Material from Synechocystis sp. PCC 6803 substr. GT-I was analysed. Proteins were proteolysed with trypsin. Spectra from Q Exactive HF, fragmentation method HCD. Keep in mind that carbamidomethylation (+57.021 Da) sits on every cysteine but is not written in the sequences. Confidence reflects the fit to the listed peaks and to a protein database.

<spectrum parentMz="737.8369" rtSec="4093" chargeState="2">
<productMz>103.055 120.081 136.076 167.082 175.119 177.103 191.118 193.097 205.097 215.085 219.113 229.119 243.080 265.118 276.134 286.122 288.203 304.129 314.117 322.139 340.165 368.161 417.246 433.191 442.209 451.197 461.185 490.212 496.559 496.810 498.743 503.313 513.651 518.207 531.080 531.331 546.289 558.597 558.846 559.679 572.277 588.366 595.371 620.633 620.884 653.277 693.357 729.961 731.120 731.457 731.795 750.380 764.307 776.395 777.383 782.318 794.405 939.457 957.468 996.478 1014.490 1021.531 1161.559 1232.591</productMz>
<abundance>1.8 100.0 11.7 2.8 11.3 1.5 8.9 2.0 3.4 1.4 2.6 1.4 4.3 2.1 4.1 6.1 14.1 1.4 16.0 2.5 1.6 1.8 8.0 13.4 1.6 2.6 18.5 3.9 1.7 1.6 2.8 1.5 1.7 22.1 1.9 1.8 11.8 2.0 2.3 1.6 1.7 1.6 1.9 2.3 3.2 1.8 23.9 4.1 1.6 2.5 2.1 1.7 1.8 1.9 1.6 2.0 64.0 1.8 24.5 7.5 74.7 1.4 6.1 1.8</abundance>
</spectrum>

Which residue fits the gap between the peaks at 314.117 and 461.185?
The step is 147.068; phenylalanine (F) has residue mass 147.068 and matches it.

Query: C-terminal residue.
R (arginine).

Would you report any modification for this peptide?
Yes, record cyclisation to pyroglutamate on the N-terminus.

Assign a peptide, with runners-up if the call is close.
(-17.03)-QMAFGYTFEELR
How sure: 0.99
Could also be: none in contention

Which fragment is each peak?
120.081 immonium F, 136.076 immonium Y, 175.119 y1, 177.103 int(FG-CO), 191.118 int(AF-CO), 205.097 int(FG), 215.085 a2, 219.113 int(AF), 243.080 b2, 265.118 int(YT), 276.134 int(AFG), 286.122 a3, 288.203 y2, 304.129 int(GYT-H2O), 314.117 b3, 322.139 int(GYT), 368.161 int(FGY), 417.246 y3, 433.191 a4, 461.185 b4, 490.212 a5, 498.743 y8-H2O²⁺, 518.207 b5, 546.289 y4, 572.277 y9-H2O²⁺, 693.357 y5, 764.307 b7-H2O, 776.395 y6-H2O, 777.383 y6-NH3, 782.318 b7, 794.405 y6, 939.457 y7-H2O, 957.468 y7, 996.478 y8-H2O, 1014.490 y8, 1161.559 y9, 1232.591 y10

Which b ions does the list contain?
b2, b3, b4, b5 and b7.

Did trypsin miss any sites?
None were missed.